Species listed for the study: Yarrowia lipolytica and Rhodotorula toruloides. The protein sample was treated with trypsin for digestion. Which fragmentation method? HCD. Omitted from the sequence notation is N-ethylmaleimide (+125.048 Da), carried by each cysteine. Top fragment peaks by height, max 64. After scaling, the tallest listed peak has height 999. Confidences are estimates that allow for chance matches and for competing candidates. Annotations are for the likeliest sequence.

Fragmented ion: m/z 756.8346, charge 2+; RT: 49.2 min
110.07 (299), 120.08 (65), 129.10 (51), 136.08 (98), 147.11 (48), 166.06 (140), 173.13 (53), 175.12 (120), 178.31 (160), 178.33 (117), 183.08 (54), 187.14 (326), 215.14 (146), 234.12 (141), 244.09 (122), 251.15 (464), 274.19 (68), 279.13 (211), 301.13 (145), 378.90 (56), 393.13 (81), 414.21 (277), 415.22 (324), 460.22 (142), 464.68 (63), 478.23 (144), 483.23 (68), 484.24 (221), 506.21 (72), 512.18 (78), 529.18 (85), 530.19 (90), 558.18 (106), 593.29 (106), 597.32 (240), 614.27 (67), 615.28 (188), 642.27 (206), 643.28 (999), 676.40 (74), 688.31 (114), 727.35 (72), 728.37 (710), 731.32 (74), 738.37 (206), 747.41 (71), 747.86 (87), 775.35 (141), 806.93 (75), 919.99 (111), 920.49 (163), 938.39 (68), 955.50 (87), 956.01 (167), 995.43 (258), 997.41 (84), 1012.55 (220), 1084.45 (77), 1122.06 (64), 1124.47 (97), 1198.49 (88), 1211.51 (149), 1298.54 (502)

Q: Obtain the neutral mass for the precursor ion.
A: 1511.655 Da, the result of (m/z minus 1.00728) times 2.

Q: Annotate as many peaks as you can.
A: 175.12 y1 +R, 274.19 y2 +V, 688.31 y5 +GCE, 775.35 y6 +S, 938.39 y7 +Y, 995.43 y8 +G, 1124.47 y9 +E, 1211.51 y10 +S, 1298.54 y11 +S, 215.14 b2 +TL, 614.27 y4-17, 187.14 a2, 136.08 immonium Y

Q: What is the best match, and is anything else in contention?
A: TLSSEGYSGCEVR
Estimated probability: 99%

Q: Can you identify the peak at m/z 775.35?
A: The m/z 775.35 peak is y6, meaning the last 6 residues (SGCEVR), charge 1+.

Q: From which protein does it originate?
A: 40S ribosomal protein S3 (Rt10032_c19g6211, A0A511KRP3, Rhodotorula toruloides), residues 30 to 42; number of other genes with the same peptide: 3.

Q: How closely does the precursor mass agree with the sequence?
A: The deviation from the calculated m/z of 756.8354 is -1.0 ppm.

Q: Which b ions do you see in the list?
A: b2.